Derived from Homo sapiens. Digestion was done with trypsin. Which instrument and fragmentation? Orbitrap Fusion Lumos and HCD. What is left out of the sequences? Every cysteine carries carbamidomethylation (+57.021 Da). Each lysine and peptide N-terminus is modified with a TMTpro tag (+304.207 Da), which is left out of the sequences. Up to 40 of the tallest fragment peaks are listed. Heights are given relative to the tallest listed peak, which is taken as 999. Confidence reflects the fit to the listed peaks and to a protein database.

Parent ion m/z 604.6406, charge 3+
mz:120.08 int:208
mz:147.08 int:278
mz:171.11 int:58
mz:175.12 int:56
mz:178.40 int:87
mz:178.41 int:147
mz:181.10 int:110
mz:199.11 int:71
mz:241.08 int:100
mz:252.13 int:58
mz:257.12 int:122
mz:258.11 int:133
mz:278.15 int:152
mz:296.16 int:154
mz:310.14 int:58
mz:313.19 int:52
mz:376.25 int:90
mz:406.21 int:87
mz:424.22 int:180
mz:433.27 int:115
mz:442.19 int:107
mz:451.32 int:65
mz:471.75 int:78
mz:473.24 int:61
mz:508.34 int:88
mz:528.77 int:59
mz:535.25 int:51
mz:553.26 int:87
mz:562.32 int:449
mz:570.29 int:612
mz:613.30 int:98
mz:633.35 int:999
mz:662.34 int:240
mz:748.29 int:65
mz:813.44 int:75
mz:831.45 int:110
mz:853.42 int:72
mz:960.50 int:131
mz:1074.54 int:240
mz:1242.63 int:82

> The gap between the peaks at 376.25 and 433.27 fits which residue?
The separation is 57.02, consistent with glycine (G) at residue mass 57.02.

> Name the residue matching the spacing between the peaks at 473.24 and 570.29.
The residue mass of proline (P) is 97.05, which matches the gap of 97.05.

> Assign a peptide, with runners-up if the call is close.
{"AGEAPTENPAPPTQQ": "near certain, 99%"}

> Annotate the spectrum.
y1 at 147.08, y4 at 473.24, y5 at 570.29, b1 at 376.25, b2 at 433.27, b3 at 562.32, b4 at 633.35, b6 at 831.45, b7 at 960.50, b8 at 1074.54, b10 at 1242.63, y2-H2O at 257.12, y2-NH3 at 258.11, y5-NH3 at 553.26, b6-H2O at 813.44, internal-PT-CO at 171.11, internal-PT-H2O at 181.10, internal-PT at 199.11, internal-PPT-H2O at 278.15, internal-PPT at 296.16, internal-PPTQ at 424.22, internal-PTEN at 442.19

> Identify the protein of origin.
Y-box-binding protein 3 (YBX3, P16989), residues 354 to 368.

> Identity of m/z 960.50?
The annotation at m/z 960.50 is b7, which stands for the first 7 residues (AGEAPTE), charge 1+.

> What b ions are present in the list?
b1, b2, b3, b4, b6, b7, b8 and b10.

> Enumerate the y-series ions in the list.
y1, y4 and y5.